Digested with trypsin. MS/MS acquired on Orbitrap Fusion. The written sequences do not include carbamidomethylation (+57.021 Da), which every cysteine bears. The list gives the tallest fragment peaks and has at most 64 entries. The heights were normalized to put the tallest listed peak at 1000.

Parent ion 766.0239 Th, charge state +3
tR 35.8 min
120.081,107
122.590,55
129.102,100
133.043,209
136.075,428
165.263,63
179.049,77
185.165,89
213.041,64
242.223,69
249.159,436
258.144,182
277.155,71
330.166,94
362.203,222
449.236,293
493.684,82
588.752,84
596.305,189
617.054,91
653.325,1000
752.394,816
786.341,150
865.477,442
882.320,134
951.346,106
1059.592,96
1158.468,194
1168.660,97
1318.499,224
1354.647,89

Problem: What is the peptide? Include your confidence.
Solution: YINEHEQEDCLLVGFSSQK - 0.99

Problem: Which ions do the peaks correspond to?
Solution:
y_3	362.203
y_4	449.236
y_5	596.305
y_6	653.325
y_7	752.394
y_8	865.477
b_2	277.155
b_6	786.341
b_9	1158.468
b_10	1318.499
y_1-18	129.102
y_2-17	258.144
a_2	249.159
imm F	120.081
imm C(cam)	133.043
imm Y	136.075

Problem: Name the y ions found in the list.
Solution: y3, y4, y5, y6, y7 and y8.

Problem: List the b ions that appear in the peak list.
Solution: b2, b6, b9 and b10.

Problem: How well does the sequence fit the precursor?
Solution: +0.9 ppm, based on a calculated m/z of 766.0232.

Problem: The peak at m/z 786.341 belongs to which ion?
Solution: The ion b_6 accounts for m/z 786.341: the first 6 residues (YINEHE), charge 1+.